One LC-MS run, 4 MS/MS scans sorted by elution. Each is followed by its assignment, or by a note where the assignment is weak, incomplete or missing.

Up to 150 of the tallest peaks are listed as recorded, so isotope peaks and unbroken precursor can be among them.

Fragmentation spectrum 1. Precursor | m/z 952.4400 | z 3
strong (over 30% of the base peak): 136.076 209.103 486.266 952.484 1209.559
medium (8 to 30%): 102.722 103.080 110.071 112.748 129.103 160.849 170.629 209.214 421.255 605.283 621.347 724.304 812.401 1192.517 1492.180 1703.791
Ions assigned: y4 at 486.266; y10 at 1209.559; y10++ at 605.283; b2 +HA at 209.103; b4 +IV at 421.255; y1-H2O at 129.103; internal PLNHM[Oxidation]D at 724.304; imm. H at 110.071; imm. Y at 136.076
Ranked matches:
* HAIVVC[Carbamidomethyl]QETDDTYIPLNHM[Oxidation]DPNQK at M+1 (possible, 45%)
* HAIVVC[Carbamidomethyl]Q[Deamidated]ETDDTYIPLNHM[Oxidation]DPNQK (unlikely, 10%)
* HAIVVC[Carbamidomethyl]QETDDTYIP[Oxidation]LNHMDPNQK at M+1 (unlikely, 5%)
* something else (possible, 40%)
Precursor neutral mass: 2854.298 Da (M+1 peak)

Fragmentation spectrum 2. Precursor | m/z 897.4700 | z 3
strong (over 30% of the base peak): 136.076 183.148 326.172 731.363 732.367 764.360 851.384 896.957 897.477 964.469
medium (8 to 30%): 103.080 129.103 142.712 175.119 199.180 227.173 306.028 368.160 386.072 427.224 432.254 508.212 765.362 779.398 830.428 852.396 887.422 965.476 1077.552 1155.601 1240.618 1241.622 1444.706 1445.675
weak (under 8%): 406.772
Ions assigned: y1 +R at 175.119; y3 +KE at 432.254; y6 +PSD at 731.363; y7 +V at 830.428; y14++ at 779.398; y16++ +ES at 887.422; b2 +LL at 227.173; a2 at 199.180; imm. Y at 136.076; y6 iso1 at 732.367
Ranked matches:
* LLPLDTYVESPAAVM[Oxidation]ELVPSDKER at M+2 (probable, 85%)
* LLPLDTYVESP[Oxidation]AAVMELVPSDKER at M+2 (unlikely, 5%)
Intensity explained: 33%
Species: Homo sapiens
Precursor neutral mass: 2689.388 Da (M+2 peak)

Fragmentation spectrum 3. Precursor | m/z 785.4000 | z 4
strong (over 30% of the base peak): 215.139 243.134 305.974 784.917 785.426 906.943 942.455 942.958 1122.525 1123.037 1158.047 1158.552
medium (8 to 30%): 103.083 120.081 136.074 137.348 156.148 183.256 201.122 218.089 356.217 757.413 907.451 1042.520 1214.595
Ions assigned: y15++ at 906.943; y16++ +A at 942.455; y18++ +TV at 1042.520; y19++ +C[Carbamidomethyl] at 1122.525; y20++ +A at 1158.047; y21++ +I at 1214.595; b2 +EL at 243.134; b3 +L at 356.217; a2 at 215.139; internal SI at 201.122; y15++ iso1 at 907.451; y16++ iso1 at 942.958; y20++ iso1 at 1158.552
Ranked matches:
* ELLLGPSIAC[Carbamidomethyl]TVAELTSQNNRDHC[Carbamidomethyl]ALVR at M+1 (probable, 90%)
Intensity explained: 58%
Species: Homo sapiens
Precursor neutral mass: 3137.571 Da (M+1 peak)

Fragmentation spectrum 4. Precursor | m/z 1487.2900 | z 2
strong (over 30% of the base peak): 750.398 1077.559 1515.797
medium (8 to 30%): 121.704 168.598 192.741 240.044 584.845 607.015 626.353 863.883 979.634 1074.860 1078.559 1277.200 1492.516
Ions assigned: y7 at 750.398; y10 +PMV at 1077.559; y14 at 1515.797; b6 at 626.353; y10 iso1 at 1078.559
Ranked matches:
* ADIINVVNGPITYSPDILPMVGPHQGVR at M+1 (possible, 40%)
* ADIINVVN[Deamidated]GPITYSPDILPMVGPHQGVR (unlikely, 20%)
* something else (possible, 40%)
Precursor neutral mass: 2972.565 Da (M+1 peak)

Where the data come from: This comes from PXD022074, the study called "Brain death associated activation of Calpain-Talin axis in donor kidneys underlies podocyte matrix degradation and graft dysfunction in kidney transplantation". The sample was taken from Homo sapiens. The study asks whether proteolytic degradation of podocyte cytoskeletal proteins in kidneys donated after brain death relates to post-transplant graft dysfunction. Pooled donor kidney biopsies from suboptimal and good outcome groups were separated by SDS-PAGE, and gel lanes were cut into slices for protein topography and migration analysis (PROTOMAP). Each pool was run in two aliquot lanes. Recorded for this sample: run type: fraction series; material: kidney cortex biopsy, pooled; fraction: gel slice 08. Enzyme used for proteolysis: trypsin. The mass spectrometer was Q Exactive HF.